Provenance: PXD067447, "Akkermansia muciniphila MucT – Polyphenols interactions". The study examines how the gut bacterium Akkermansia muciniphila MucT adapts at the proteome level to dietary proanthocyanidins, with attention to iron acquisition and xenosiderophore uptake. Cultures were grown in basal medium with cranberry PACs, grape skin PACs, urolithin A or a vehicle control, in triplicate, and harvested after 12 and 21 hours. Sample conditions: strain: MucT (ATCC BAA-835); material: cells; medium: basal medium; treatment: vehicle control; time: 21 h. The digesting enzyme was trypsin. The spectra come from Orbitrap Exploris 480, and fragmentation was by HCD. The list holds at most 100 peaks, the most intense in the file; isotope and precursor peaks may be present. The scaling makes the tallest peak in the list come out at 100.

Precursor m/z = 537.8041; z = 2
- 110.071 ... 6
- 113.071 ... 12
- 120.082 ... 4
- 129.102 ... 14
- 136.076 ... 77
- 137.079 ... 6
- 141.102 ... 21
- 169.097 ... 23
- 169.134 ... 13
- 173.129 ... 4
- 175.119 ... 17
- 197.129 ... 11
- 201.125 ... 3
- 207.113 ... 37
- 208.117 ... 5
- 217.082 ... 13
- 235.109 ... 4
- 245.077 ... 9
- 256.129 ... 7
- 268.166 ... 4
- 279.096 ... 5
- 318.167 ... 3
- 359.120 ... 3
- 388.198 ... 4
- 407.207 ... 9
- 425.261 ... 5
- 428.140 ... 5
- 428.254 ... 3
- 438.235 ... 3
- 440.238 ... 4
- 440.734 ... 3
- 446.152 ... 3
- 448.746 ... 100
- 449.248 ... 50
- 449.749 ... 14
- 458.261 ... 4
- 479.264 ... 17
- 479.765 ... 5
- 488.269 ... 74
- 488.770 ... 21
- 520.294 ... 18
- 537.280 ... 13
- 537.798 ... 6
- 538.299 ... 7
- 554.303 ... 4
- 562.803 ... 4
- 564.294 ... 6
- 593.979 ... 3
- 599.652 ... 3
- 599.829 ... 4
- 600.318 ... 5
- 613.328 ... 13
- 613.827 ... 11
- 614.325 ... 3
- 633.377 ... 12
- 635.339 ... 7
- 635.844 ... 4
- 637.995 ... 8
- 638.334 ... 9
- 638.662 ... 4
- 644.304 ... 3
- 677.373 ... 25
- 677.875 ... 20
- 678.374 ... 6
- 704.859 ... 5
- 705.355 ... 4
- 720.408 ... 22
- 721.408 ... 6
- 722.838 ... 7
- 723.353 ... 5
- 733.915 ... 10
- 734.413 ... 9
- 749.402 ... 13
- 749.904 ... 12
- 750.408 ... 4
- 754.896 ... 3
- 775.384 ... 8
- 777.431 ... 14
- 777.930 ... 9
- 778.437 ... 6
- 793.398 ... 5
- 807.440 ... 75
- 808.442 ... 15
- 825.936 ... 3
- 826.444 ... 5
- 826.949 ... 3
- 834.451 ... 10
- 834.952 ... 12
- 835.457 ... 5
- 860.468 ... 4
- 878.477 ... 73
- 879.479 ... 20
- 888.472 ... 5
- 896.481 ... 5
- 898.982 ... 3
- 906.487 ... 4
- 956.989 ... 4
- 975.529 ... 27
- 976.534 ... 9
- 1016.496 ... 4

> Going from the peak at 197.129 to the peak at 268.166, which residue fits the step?
Observed difference: 71.037. Matching residue: alanine (A). Residue mass: 71.037.

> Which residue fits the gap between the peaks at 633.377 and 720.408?
The interval measures 87.031 and matches serine (S), residue mass 87.032.

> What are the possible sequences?
* VPASSLLMTR, near certain

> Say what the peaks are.
169.13 (a(2)+); 175.12 (y(1)+); 197.13 (b(2)+); 256.13 (int(PAS)); 268.17 (b(3)+); 407.21 (y(3)+); 479.26 (y(9)-H2O++); 479.77 (y(9)-H2O++ isotope); 488.27 (y(9)++); 488.77 (y(9)++ isotope); 520.29 (y(4)+); 633.38 (y(5)+); 720.41 (y(6)+); 721.41 (y(6)+ isotope); 807.44 (y(7)+); 808.44 (y(7)+ isotope); 860.47 (y(8)-H2O+); 878.48 (y(8)+); 879.48 (y(8)+ isotope); 975.53 (y(9)+); 976.53 (y(9)+ isotope)

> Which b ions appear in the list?
b2 and b3.

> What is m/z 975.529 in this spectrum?
Identity of m/z 975.529: y(9)+ - the last 9 residues (PASSLLMTR), charge 1+.